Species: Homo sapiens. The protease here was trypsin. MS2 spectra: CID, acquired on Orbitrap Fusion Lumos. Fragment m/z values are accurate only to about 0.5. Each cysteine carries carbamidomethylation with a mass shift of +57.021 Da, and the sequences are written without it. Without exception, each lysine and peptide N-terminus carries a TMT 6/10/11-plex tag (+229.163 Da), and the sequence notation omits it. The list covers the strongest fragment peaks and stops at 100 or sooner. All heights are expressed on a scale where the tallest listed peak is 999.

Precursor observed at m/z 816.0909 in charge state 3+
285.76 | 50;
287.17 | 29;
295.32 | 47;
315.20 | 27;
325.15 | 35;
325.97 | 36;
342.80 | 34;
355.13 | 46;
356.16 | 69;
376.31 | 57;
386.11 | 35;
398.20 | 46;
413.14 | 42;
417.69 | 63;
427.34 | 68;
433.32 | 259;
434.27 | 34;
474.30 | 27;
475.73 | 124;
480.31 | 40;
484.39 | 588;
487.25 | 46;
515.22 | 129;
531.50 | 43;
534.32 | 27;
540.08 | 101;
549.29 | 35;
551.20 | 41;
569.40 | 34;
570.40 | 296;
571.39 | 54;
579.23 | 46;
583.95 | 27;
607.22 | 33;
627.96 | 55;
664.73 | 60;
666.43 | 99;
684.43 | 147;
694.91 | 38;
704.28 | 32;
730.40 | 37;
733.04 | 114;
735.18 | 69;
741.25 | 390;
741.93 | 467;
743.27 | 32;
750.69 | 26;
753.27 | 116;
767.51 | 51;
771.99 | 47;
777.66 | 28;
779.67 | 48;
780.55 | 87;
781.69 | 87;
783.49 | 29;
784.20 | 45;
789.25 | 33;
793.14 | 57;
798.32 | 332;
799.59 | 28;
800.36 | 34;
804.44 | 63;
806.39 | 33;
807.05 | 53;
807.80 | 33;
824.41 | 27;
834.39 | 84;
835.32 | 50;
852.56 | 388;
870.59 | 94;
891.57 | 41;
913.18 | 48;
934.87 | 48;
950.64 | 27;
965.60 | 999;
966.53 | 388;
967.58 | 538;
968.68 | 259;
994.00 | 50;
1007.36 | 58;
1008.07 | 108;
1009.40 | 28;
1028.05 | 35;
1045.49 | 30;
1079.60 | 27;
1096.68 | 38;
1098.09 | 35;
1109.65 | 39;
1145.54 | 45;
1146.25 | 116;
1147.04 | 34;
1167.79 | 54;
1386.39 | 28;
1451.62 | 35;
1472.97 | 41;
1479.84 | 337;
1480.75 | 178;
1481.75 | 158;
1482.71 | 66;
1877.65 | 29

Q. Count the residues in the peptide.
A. 18 residues.

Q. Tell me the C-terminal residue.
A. K, that is, lysine.

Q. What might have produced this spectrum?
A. YSVSSVLPGCAEPWNHGK (confident)

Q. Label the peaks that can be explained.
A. y1 376.31, y2 433.32, y3 570.40, y3^2+ 285.76, y4 684.43, y4^2+ 342.80, y5 870.59, y6 967.58, y6^2+ 484.39, y7 1096.68, y8 1167.79, y11^2+ 741.25, y12^2+ 798.32, b2 480.31, b4 666.43, b5 753.27, b6 852.56, b7 965.60, b12 1479.84, y7-NH3 1079.60, b6-H2O 834.39, y2 13C 434.27, y3 13C 571.39, b6-H2O 13C 835.32, b7 13C 966.53, y6 13C 968.68, b12 13C 1480.75

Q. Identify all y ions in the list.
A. y1, y2, y3, y4, y5, y6, y7, y8, y11 and y12.